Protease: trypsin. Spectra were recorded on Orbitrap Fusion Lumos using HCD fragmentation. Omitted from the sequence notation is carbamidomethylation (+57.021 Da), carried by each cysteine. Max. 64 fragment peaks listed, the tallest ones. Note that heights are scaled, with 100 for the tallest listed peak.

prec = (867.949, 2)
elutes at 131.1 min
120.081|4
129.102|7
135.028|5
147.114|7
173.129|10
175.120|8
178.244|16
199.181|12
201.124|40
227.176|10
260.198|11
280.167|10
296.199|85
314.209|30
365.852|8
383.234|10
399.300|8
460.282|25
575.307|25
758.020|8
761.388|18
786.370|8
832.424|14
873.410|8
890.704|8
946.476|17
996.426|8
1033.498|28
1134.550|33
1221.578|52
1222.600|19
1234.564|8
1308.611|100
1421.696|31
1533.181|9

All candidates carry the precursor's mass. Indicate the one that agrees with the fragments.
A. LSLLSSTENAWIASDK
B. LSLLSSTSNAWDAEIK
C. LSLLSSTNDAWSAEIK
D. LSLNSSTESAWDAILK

Answer: B
Matched b and y ions: 8 for A, 14 for B, 10 for C and 5 for D.

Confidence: firm, 99%
Peak labels: 129.10 y1-H2O, 147.11 y1, 173.13 a2, 199.18 internal-LL-CO, 201.12 b2, 227.18 internal-LL, 260.20 y2, 296.20 b3-H2O, 314.21 b3, 460.28 y4, 575.31 y5, 761.39 y6, 832.42 y7, 946.48 y8, 1033.50 y9, 1134.55 y10, 1221.58 y11, 1308.61 y12, 1421.70 y13